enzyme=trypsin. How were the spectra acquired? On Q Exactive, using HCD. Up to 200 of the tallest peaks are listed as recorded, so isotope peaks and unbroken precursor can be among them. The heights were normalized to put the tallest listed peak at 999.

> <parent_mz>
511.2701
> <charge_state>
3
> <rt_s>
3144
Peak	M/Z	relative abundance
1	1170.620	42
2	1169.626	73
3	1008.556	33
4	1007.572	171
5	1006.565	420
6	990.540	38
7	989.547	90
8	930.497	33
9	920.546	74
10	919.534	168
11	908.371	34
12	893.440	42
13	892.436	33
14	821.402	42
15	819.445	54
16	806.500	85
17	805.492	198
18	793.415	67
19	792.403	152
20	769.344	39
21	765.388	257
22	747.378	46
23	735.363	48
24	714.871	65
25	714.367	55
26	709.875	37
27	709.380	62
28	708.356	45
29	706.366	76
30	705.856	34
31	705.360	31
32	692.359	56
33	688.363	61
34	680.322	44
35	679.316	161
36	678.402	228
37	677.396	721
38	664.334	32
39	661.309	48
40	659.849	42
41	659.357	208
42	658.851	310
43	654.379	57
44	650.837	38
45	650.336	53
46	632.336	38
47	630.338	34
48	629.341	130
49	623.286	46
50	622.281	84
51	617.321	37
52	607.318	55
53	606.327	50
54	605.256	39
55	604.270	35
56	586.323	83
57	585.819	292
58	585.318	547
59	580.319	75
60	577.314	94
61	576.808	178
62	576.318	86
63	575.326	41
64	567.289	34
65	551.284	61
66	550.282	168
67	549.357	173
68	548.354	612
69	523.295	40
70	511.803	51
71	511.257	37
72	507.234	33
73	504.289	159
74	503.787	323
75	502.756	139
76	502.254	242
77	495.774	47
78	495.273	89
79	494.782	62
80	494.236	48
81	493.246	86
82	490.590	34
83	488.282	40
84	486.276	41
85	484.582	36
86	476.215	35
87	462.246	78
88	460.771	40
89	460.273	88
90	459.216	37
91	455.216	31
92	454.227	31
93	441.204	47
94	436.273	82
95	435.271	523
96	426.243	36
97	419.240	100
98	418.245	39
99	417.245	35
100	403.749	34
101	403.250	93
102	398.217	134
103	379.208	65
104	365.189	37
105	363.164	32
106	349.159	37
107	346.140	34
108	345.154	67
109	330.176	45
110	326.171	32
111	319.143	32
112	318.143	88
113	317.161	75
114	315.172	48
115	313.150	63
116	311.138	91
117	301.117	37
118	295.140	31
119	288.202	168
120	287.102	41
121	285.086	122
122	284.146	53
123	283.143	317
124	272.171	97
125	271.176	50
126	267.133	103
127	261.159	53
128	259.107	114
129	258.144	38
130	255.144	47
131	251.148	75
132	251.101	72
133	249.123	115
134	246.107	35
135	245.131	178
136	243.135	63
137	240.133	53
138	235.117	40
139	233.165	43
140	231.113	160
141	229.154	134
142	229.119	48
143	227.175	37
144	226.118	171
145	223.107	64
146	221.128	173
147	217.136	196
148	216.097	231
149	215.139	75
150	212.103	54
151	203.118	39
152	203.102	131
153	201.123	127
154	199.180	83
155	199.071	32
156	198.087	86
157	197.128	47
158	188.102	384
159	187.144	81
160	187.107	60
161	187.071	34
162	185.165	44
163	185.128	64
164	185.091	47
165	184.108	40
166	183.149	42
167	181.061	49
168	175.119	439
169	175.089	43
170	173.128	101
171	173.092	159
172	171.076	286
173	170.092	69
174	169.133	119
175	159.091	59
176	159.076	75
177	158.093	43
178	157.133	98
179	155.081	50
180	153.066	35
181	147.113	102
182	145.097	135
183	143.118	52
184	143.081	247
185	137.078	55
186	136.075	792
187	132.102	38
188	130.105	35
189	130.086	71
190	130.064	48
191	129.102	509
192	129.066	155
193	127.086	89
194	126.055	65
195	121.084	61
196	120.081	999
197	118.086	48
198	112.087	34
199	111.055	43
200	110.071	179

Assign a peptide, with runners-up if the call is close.
1) NTFYSNKEIFLR, 99%

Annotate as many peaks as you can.
  175.119 y1
  288.202 y2
  435.271 y3
  548.354 y4
  677.396 y5
  805.492 y6
  403.250 y6++
  919.534 y7
  460.273 y7++
  1006.565 y8
  503.787 y8++
  1169.626 y9
  585.318 y9++
  658.851 y10++
  709.380 y11++
  216.097 b2
  363.164 b3
  158.093 y1-NH3
  271.176 y2-NH3
  418.245 y3-NH3
  989.547 y8-NH3
  494.782 y8-H2O++
  495.273 y8-NH3++
  576.318 y9-H2O++
  576.808 y9-NH3++
  650.336 y10-NH3++
  198.087 b2-H2O
  199.071 b2-NH3
  345.154 b3-H2O
  346.140 b3-NH3
  188.102 a2
  215.139 EI-CO internal
  221.128 TF-CO internal
  223.107 YS-CO internal
  231.113 TF-H2O internal
  233.165 IF-CO internal
  240.133 KE-H2O internal
  243.135 EI internal
  249.123 TF internal
  251.101 YS internal
  258.144 KE internal
  261.159 IF internal
  283.143 FY-CO internal
  311.138 FY internal
  330.176 SNK internal
  459.216 SNKE internal
  112.087 Imm-R-NH3
  120.081 Imm-F
  136.075 Imm-Y
  121.084 Imm-F iso1
  137.078 Imm-Y iso1
  284.146 FY-CO internal iso1
  403.749 y6++ iso1
  436.273 y3 iso1
  460.771 y7++ iso1
  495.774 y8-NH3++ iso1
  504.289 y8++ iso1
  549.357 y4 iso1
  577.314 y9-NH3++ iso1
  585.819 y9++ iso1
  586.323 y9++ iso2
  650.837 y10-NH3++ iso1
  659.357 y10++ iso1
  678.402 y5 iso1
  806.500 y6 iso1
  1007.572 y8 iso1
  1170.620 y9 iso1

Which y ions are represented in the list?
y1, y2, y3, y4, y5, y6, y7, y8, y9, y10 and y11.

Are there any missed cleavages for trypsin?
After K7; 1 in total.

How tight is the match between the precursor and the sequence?
With a calculated m/z of 511.2683, the error comes to +3.5 ppm.